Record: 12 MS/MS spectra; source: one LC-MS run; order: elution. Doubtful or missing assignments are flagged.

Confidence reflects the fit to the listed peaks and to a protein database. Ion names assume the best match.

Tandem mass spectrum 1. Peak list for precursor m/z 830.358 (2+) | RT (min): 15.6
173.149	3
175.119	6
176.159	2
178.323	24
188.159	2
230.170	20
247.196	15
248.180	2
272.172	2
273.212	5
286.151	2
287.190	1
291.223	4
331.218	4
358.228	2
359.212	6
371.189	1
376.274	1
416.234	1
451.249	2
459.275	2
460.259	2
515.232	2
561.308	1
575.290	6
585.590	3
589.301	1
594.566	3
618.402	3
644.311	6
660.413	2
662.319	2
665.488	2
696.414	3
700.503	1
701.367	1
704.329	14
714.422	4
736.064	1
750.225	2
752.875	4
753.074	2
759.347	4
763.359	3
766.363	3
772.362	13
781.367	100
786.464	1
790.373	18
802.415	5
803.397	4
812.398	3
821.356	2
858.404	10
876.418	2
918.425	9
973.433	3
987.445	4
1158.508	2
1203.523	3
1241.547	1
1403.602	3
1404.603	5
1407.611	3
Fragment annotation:
| m/z | ion |
|---|---|
| 175.12 | y1 +R |
| 575.29 | y6 |
| 359.21 | b1 +[+229.1629]-E |
| 460.26 | b2 +T |
| 589.30 | b3 +E |
| 704.33 | b4 +D |
| 803.40 | b5 +V |
| 918.43 | b6 +D |
| 286.15 | y2-NH3 |
| 644.31 | y7-H3PO4 |
| 858.40 | y9-H3PO4 |
| 973.43 | y10-H3PO4 |
| 1203.52 | y12-H3PO4 |
| 987.45 | b7-H3PO4 |
| 1158.51 | b10-H3PO4 |
| 331.22 | a1 |
| 561.31 | a3 |
| 781.37 | precursor-H3PO4(2+) |
| 821.36 | precursor-H2O(2+) |
| 230.17 | whole tag |
ID: [+229.1629]-ETEDVDS[+79.9663]GGGTQR (99%)
Chemical formula: C59[13C]4H104N18[15N]O31P; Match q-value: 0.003

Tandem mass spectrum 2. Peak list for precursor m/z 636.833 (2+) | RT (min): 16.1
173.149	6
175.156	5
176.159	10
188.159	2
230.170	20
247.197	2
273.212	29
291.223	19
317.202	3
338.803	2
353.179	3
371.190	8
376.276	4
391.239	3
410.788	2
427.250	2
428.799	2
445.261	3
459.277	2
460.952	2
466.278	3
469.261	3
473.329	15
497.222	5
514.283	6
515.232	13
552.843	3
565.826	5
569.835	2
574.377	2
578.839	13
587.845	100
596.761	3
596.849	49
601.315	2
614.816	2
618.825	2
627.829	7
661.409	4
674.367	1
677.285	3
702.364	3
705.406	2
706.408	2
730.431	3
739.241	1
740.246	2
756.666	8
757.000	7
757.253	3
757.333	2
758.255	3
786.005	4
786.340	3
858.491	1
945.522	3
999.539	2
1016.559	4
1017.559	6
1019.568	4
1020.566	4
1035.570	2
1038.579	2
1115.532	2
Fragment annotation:
| m/z | ion |
|---|---|
| 376.28 | y1 +K[+229.1629] |
| 473.33 | y2 +P |
| 574.38 | y3 +T |
| 661.41 | y4 +S |
| 317.20 | b1 +[+229.1629]-S |
| 445.26 | b2 +Q |
| 730.43 | y5-H3PO4 |
| 858.49 | y6-H3PO4 |
| 427.25 | b2-H2O |
| 514.28 | b3-H3PO4 |
| 601.32 | b4-H3PO4 |
| 702.36 | b5-H3PO4 |
| 587.85 | precursor-H3PO4(2+) |
| 627.83 | precursor-H2O(2+) |
| 230.17 | whole tag |
ID: [+229.1629]-SQS[+79.9663]STPK[+229.1629] (98%)
Chemical formula: C45[13C]8H92N11[15N]2O20P

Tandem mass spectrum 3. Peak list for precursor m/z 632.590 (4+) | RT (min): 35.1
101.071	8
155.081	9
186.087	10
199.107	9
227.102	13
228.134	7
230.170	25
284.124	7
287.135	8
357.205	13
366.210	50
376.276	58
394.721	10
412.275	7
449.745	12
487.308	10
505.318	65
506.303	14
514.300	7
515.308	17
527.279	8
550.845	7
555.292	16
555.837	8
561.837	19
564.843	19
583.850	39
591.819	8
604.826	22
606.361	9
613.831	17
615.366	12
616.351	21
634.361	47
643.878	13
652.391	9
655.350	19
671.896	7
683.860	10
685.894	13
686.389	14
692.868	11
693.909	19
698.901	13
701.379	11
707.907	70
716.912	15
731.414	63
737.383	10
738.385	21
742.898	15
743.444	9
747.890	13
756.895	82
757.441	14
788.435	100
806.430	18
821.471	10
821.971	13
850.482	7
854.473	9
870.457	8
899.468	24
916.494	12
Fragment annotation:
| m/z | ion |
|---|---|
| 376.28 | y1 +K[+229.1629] |
| 505.32 | y2 +E |
| 634.36 | y3 +E |
| 731.41 | y4 +P |
| 366.21 | y4(2+) |
| 788.44 | y5 +G |
| 394.72 | y5(2+) |
| 916.49 | y6 +Q |
| 613.83 | b7(2+) |
| 692.87 | b9(2+) +TG |
| 756.90 | b10(2+) +Q |
| 806.43 | b11(2+) +V |
| 870.46 | b12(2+) +Q |
| 487.31 | y2-H2O |
| 616.35 | y3-H2O |
| 357.21 | y4-H2O(2+) |
| 899.47 | y6-NH3 |
| 449.75 | y6-H2O(2+) |
| 591.82 | y9-H2O(2+) |
| 742.90 | y12-NH3(2+) |
| 515.31 | b6-H3PO4(2+) |
| 555.29 | b6-H2O(2+) |
| 564.84 | b7-H3PO4(2+) |
| 604.83 | b7-H2O(2+) |
| 615.37 | b8-H3PO4(2+) |
| 655.35 | b8-H2O(2+) |
| 643.88 | b9-H3PO4(2+) |
| 683.86 | b9-H2O(2+) |
| 707.91 | b10-H3PO4(2+) |
| 747.89 | b10-H2O(2+) |
| 757.44 | b11-H3PO4(2+) |
| 821.47 | b12-H3PO4(2+) |
| 155.08 | internal GP |
| 186.09 | internal GQ |
| 199.11 | internal PE-CO |
| 227.10 | internal PE |
| 228.13 | internal QV |
| 284.12 | internal GPE |
| 287.14 | internal TGQ |
| 101.07 | imm(Q) |
| 230.17 | whole tag |
| 821.97 | b12-H3PO4(2+) isotope |
ID: [+229.1629]-NT[+79.9663]SK[+229.1629]GTVTGQVQGPEEK[+229.1629] (40%) / [+229.1629]-NTSK[+229.1629]GT[+79.9663]VTGQVQGPEEK[+229.1629] (30%) / [+229.1629]-NTS[+79.9663]K[+229.1629]GTVTGQVQGPEEK[+229.1629] (30%)

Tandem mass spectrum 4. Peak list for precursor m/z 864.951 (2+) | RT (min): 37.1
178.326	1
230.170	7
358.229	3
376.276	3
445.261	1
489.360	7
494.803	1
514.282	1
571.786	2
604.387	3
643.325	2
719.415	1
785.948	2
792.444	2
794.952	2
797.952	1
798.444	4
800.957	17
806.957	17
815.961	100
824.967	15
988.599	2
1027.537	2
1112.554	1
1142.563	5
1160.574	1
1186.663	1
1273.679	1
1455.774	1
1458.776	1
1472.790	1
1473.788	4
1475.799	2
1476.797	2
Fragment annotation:
| m/z | ion |
|---|---|
| 376.28 | y1 +K[+229.1629] |
| 489.36 | y2 +I |
| 604.39 | y3 +D |
| 719.42 | y4 +D |
| 988.60 | y6 +IR |
| 494.80 | y6(2+) |
| 358.23 | b1 +[+229.1629]-Q |
| 445.26 | b2 +S |
| 1186.66 | y8-H3PO4 |
| 514.28 | b3-H3PO4 |
| 643.33 | b4-H3PO4 |
| 1027.54 | b7-H3PO4 |
| 1142.56 | b8-H3PO4 |
| 571.79 | b8-H3PO4(2+) |
| 815.96 | precursor-H3PO4(2+) |
| 230.17 | whole tag |
ID: [+229.1629]-QSS[+79.9663]EIRDDIK[+229.1629] (98%)
Chemical formula: C64[13C]8H124N17[15N]2O27P; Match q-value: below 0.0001

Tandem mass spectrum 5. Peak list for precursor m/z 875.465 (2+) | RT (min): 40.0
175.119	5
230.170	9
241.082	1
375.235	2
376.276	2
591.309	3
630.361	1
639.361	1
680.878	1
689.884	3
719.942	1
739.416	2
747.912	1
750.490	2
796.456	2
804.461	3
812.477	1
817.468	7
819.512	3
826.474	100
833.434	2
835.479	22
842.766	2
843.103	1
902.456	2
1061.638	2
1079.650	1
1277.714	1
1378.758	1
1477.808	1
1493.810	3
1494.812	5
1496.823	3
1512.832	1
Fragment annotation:
| m/z | ion |
|---|---|
| 175.12 | y1 +R |
| 375.24 | y3 +TV |
| 591.31 | y5 +SE |
| 833.43 | y7 +IE |
| 750.49 | b2 +[+229.1629]-YK[+229.1629] |
| 902.46 | y8-H3PO4 |
| 630.36 | y9-H3PO4(2+) |
| 819.51 | b3-H3PO4 |
| 1061.64 | b5-H3PO4 |
| 1277.71 | b7-H3PO4 |
| 639.36 | b7-H3PO4(2+) |
| 1378.76 | b8-H3PO4 |
| 689.88 | b8-H3PO4(2+) |
| 739.42 | b9-H3PO4(2+) |
| 826.47 | precursor-H3PO4(2+) |
| 230.17 | whole tag |
ID: [+229.1629]-YK[+229.1629]S[+79.9663]IESETVR (99%)
Chemical formula: C68[13C]8H127N16[15N]2O26P

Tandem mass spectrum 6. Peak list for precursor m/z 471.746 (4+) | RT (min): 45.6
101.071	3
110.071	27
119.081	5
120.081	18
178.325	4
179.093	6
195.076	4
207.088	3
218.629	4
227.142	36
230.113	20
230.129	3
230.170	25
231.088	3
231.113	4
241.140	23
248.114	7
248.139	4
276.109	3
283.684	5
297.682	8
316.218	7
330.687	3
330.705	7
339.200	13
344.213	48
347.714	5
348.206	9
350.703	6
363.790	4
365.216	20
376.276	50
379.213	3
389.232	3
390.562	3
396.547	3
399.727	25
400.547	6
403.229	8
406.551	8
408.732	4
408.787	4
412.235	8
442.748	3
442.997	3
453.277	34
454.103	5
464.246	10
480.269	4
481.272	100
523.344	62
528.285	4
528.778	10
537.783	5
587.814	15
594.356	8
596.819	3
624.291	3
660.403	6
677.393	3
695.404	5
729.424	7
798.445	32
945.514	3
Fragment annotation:
| m/z | ion |
|---|---|
| 376.28 | y1 +K[+229.1629] |
| 523.34 | y2 +F |
| 660.40 | y3 +H |
| 330.71 | y3(2+) |
| 344.21 | b1 +[+229.1629]-N |
| 481.27 | b2 +H |
| 241.14 | b2(2+) |
| 594.36 | b3 +L |
| 297.68 | b3(2+) |
| 695.40 | b4 +T |
| 348.21 | b4(2+) |
| 412.24 | b5(2+) +Q |
| 729.42 | y4-H3PO4 |
| 365.22 | y4-H3PO4(2+) |
| 408.73 | y5-H3PO4(2+) |
| 596.82 | y8-H3PO4(2+) |
| 464.25 | b2-NH3 |
| 677.39 | b4-H2O |
| 339.20 | b4-H2O(2+) |
| 403.23 | b5-H2O(2+) |
| 316.22 | a1 |
| 453.28 | a2 |
| 230.11 | internal TQ |
| 101.07 | imm(Q) |
| 110.07 | imm(H) |
| 120.08 | imm(F) |
| 230.17 | whole tag |
ID: [+229.1629]-NHLTQFSS[+79.9663]HFK[+229.1629] (90%) / [+229.1629]-NHLTQFS[+79.9663]SHFK[+229.1629] (5%)
Chemical formula: C77[13C]8H129N20[15N]2O24P

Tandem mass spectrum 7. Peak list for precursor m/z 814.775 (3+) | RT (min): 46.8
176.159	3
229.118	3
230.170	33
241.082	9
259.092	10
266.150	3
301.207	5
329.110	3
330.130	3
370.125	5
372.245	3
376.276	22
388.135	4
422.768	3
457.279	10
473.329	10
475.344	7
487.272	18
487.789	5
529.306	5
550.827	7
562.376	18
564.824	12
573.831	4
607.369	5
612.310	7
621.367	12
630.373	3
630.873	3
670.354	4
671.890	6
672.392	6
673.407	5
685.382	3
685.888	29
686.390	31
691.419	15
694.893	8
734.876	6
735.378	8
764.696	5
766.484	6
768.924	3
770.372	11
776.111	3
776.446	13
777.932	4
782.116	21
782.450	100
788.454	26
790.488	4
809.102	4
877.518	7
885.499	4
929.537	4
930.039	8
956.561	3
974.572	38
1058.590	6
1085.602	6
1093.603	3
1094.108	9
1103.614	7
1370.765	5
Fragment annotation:
| m/z | ion |
|---|---|
| 376.28 | y1 +K[+229.1629] |
| 475.34 | y2 +V |
| 562.38 | y3 +S |
| 691.42 | y4 +E |
| 790.49 | y5 +V |
| 877.52 | y6 +S |
| 974.57 | y7 +P |
| 487.79 | y7(2+) |
| 1103.61 | y8 +E |
| 301.21 | b1 +[+229.1629]-A |
| 372.25 | b2 +A |
| 487.27 | b3 +D |
| 422.77 | b4(2+) +K[+229.1629] |
| 670.35 | b9(2+) |
| 734.88 | b10(2+) +E |
| 673.41 | y4-H2O |
| 956.56 | y7-H2O |
| 1085.60 | y8-H2O |
| 929.54 | y14-H3PO4(2+) |
| 457.28 | b5-H3PO4(2+) |
| 529.31 | b7-H3PO4(2+) |
| 564.82 | b8-H3PO4(2+) |
| 621.37 | b9-H3PO4(2+) |
| 1370.77 | b10-H3PO4 |
| 685.89 | b10-H3PO4(2+) |
| 777.93 | b12-H3PO4(2+) |
| 782.12 | precursor-H3PO4(3+) |
| 809.10 | precursor-NH3(3+) |
| 229.12 | internal VE |
| 230.17 | whole tag |
| 686.39 | b10-H3PO4(2+) isotope |
| 735.38 | b10(2+) isotope |
ID: [+229.1629]-AADK[+229.1629]S[+79.9663]GSALEPSVESVK[+229.1629] (90%) / [+229.1629]-AADK[+229.1629]SGS[+79.9663]ALEPSVESVK[+229.1629] (10%)
Chemical formula: C94[13C]12H180N22[15N]3O37P; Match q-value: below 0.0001

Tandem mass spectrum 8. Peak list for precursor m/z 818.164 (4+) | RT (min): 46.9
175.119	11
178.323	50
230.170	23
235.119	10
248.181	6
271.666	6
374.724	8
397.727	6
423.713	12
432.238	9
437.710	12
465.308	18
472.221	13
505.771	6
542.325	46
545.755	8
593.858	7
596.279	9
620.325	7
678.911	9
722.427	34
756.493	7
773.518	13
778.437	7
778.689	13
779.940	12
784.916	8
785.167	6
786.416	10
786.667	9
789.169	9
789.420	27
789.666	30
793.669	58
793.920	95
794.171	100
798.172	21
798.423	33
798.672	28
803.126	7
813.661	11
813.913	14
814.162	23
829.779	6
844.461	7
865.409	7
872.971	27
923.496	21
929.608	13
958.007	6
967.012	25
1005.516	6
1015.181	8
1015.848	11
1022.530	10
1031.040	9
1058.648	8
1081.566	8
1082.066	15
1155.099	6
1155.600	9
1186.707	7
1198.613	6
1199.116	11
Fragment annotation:
| m/z | ion |
|---|---|
| 175.12 | y1 +R |
| 773.52 | y5 |
| 929.61 | y7 +GV |
| 465.31 | y7(2+) |
| 1058.65 | y8 +E |
| 1186.71 | y9 +Q |
| 593.86 | y9(2+) |
| 678.91 | y11(2+) +GL |
| 722.43 | y12(2+) +S |
| 779.94 | y13(2+) +D |
| 844.46 | y14(2+) +E |
| 872.97 | y15(2+) +G |
| 923.50 | y16(2+) +T |
| 967.01 | y17(2+) +S |
| 1031.04 | y18(2+) +Q |
| 1081.57 | y19(2+) +T |
| 1155.10 | y20(2+) +F |
| 1198.61 | y21(2+) +S |
| 437.71 | b5(2+) |
| 756.49 | y5-NH3 |
| 958.01 | y17-H2O(2+) |
| 1022.53 | y18-NH3(2+) |
| 542.33 | b3-H3PO4 |
| 271.67 | b3-H3PO4(2+) |
| 432.24 | b6-H3PO4(2+) |
| 472.22 | b6-H2O(2+) |
| 505.77 | b7-H3PO4(2+) |
| 545.76 | b7-H2O(2+) |
| 596.28 | b8-H2O(2+) |
| 620.33 | b9-H3PO4(2+) |
| 793.67 | precursor-H3PO4(4+) |
| 813.66 | precursor-H2O(4+) |
| 813.91 | precursor-NH3(4+) |
| 235.12 | internal PH |
| 230.17 | whole tag |
| 793.92 | precursor-H3PO4(4+) isotope |
| 794.17 | precursor-H3PO4(4+) 2nd isotope |
| 814.16 | precursor-NH3(4+) isotope |
| 1082.07 | y19(2+) isotope |
| 1155.60 | y20(2+) isotope |
| 1199.12 | y21(2+) isotope |
ID: [+229.1629]-RSS[+79.9663]PHSFTQSTGEDSGLQEGVGALK[+229.1629]R (80%) / [+229.1629]-RS[+79.9663]SPHSFTQSTGEDSGLQEGVGALK[+229.1629]R (20%)

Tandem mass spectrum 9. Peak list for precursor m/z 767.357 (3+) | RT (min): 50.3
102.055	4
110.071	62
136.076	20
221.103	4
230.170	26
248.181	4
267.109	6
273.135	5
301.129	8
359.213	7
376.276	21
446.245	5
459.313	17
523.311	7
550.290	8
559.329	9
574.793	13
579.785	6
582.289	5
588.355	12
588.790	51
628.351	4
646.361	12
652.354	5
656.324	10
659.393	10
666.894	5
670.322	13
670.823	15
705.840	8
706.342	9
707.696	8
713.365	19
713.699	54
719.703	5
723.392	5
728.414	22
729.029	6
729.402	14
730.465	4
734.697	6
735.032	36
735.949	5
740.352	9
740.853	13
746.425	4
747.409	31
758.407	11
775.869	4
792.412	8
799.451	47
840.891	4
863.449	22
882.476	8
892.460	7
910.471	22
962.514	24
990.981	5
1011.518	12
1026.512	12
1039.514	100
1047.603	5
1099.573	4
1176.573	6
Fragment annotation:
| m/z | ion |
|---|---|
| 376.28 | y1 +K[+229.1629] |
| 523.31 | y2 +M[+15.9949] |
| 652.35 | y3 +E |
| 723.39 | y4 +A |
| 359.21 | b1 +[+229.1629]-E |
| 446.25 | b2 +S |
| 559.33 | b3 +L |
| 646.36 | b4 +S |
| 747.41 | b5 +T |
| 910.47 | b6 +Y |
| 1039.51 | b7 +E |
| 1176.57 | b8 +H |
| 588.79 | b8(2+) |
| 670.32 | b9(2+) +Y |
| 705.84 | b10(2+) +A |
| 459.31 | y2-CH4SO |
| 588.36 | y3-CH4SO |
| 659.39 | y4-CH4SO |
| 792.41 | y5-H3PO4 |
| 863.45 | y6-H3PO4 |
| 1026.51 | y7-H3PO4 |
| 582.29 | y8-H3PO4(2+) |
| 628.35 | b4-H2O |
| 729.40 | b5-H2O |
| 892.46 | b6-H2O |
| 579.79 | b8-H2O(2+) |
| 740.35 | b11-H3PO4(2+) |
| 775.87 | b12-H3PO4(2+) |
| 882.48 | a6 |
| 1011.52 | a7 |
| 734.70 | precursor-H3PO4(3+) |
| 267.11 | internal EH |
| 273.14 | internal HY-CO |
| 301.13 | internal HY |
| 102.06 | imm(E) |
| 110.07 | imm(H) |
| 136.08 | imm(Y) |
| 230.17 | whole tag |
| 670.82 | b9(2+) isotope |
| 706.34 | b10(2+) isotope |
| 740.85 | b11-H3PO4(2+) isotope |
ID: [+229.1629]-ESLSTYEHYAS[+79.9663]AEM[+15.9949]K[+229.1629] (99%)
Chemical formula: C91[13C]8H153N20[15N]2O36PS; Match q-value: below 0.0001

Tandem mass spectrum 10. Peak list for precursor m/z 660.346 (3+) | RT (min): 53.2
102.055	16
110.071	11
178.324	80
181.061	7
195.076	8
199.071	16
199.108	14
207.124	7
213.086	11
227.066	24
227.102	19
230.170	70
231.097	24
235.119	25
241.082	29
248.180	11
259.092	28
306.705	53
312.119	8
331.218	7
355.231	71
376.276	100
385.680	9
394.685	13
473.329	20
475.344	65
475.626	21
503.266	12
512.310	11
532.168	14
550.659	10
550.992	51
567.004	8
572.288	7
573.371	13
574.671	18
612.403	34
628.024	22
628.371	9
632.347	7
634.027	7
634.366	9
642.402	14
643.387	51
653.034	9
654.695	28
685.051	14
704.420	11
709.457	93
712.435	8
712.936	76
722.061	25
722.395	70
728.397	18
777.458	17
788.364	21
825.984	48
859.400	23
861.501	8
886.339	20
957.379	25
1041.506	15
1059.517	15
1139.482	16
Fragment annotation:
| m/z | ion |
|---|---|
| 376.28 | y1 +K[+229.1629] |
| 475.34 | y2 +V |
| 612.40 | y3 +H |
| 306.71 | y3(2+) |
| 709.46 | y4 +P |
| 355.23 | y4(2+) |
| 331.22 | b1 +[+229.1629]-T |
| 503.27 | b3 +GD |
| 886.34 | b6 +S[+79.9663]TD |
| 957.38 | b7 +A |
| 572.29 | b4-H3PO4 |
| 788.36 | b6-H3PO4 |
| 859.40 | b7-H3PO4 |
| 1059.52 | b9-H3PO4 |
| 1139.48 | b9-H2O |
| 110.07 | imm(H) |
| 230.17 | whole tag |
ID: [+229.1629]-TGDS[+79.9663]TDALSLPHVK[+229.1629] (75%) / [+229.1629]-TGDST[+79.9663]DALSLPHVK[+229.1629] (25%)

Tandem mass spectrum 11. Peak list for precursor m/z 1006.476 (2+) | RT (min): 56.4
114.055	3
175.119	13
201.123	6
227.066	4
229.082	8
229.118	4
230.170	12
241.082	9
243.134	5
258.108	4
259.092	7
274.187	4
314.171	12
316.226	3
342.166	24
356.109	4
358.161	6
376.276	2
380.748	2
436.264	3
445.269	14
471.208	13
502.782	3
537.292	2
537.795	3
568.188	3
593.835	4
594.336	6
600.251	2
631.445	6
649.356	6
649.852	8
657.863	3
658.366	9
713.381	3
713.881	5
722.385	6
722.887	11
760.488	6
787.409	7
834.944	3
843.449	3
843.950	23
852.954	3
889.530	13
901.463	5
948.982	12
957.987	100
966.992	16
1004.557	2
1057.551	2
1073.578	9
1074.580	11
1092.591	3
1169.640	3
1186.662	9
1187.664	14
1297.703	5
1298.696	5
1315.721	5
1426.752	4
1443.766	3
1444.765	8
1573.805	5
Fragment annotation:
| m/z | ion |
|---|---|
| 175.12 | y1 +R |
| 274.19 | y2 +V |
| 631.45 | y3 +K[+229.1629] |
| 760.49 | y4 +E |
| 889.53 | y5 +E |
| 1004.56 | y6 +D |
| 114.06 | b1 +[+42.0106]-A |
| 229.08 | b2 +D |
| 342.17 | b3 +L |
| 471.21 | b4 +E |
| 600.25 | b5 +E |
| 1073.58 | y7-H3PO4 |
| 537.29 | y7-H3PO4(2+) |
| 1186.66 | y8-H3PO4 |
| 593.84 | y8-H3PO4(2+) |
| 657.86 | y9-H3PO4(2+) |
| 1443.77 | y10-H3PO4 |
| 722.39 | y10-H3PO4(2+) |
| 843.45 | y12-H3PO4(2+) |
| 314.17 | a3 |
| 358.16 | internal DLE |
| 230.17 | whole tag |
| 537.80 | y7-H3PO4(2+) isotope |
| 1074.58 | y7-H3PO4 isotope |
ID: [+42.0106]-ADLEEQLS[+79.9663]DEEK[+229.1629]VR (99%)
Chemical formula: C78[13C]4H136N20[15N]O35P; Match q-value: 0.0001

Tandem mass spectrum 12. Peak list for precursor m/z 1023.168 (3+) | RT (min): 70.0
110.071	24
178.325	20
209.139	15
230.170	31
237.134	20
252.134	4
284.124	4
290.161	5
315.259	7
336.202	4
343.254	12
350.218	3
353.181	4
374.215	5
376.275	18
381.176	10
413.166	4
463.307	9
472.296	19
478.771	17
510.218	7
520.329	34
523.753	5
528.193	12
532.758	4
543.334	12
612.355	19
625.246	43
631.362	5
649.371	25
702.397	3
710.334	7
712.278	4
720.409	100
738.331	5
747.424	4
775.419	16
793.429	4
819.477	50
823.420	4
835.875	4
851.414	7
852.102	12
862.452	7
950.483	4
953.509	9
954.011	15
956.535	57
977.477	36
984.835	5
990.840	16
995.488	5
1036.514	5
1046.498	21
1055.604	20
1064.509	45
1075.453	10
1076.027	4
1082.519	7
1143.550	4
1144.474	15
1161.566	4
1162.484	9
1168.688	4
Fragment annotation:
| m/z | ion |
|---|---|
| 376.28 | y1 +K[+229.1629] |
| 463.31 | y2 +S |
| 520.33 | y3 +G |
| 649.37 | y4 +E |
| 720.41 | y5 +A |
| 819.48 | y6 +V |
| 956.54 | y7 +H |
| 478.77 | y7(2+) |
| 1055.60 | y8 +V |
| 1168.69 | y9 +L |
| 953.51 | y16(2+) |
| 343.25 | b1 +[+229.1629]-L |
| 472.30 | b2 +E |
| 543.33 | b3 +A |
| 710.33 | b4 +S[+79.9663] |
| 1075.45 | b7 +YSD |
| 1162.48 | b8 +S |
| 631.36 | y4-H2O |
| 702.40 | y5-H2O |
| 612.36 | b4-H3PO4 |
| 775.42 | b5-H3PO4 |
| 862.45 | b6-H3PO4 |
| 977.48 | b7-H3PO4 |
| 1064.51 | b8-H3PO4 |
| 1144.47 | b8-H2O |
| 1161.57 | b9-H3PO4 |
| 1076.03 | b18-H3PO4(2+) |
| 315.26 | a1 |
| 209.14 | internal VH-CO |
| 237.13 | internal VH |
| 252.13 | internal PPG |
| 284.12 | internal PGE |
| 336.20 | internal VHV |
| 350.22 | internal LVH |
| 381.18 | internal PPGE |
| 413.17 | internal PGEE |
| 510.22 | internal PPGEE |
| 528.19 | internal PGEED |
| 625.25 | internal PPGEED |
| 110.07 | imm(H) |
| 230.17 | whole tag |
| 954.01 | y16(2+) isotope |
ID: [+229.1629]-LEAS[+79.9663]YSDSPPGEEDLLVHVAEGSK[+229.1629] (75%) / [+229.1629]-LEASYS[+79.9663]DSPPGEEDLLVHVAEGSK[+229.1629] (20%)

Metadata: Organism(s): Mus musculus. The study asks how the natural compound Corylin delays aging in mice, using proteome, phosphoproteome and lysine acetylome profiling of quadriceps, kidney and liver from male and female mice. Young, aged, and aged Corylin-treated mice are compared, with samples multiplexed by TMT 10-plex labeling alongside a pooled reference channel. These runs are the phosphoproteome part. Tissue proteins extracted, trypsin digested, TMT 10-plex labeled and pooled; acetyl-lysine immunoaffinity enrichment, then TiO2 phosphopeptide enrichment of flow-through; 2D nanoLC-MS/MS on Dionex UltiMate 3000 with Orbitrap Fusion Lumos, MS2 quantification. Recorded for this sample: strain: C57BL/6J; material: quadriceps muscle; extract: TiO2 phosphopeptide enrichment (acetyl-lysine flow-through); sex: male; mixed groups: young, aged, aged + Corylin, pooled reference. The protein sample was treated with trypsin for digestion. What were the spectra measured on? Orbitrap Fusion Lumos.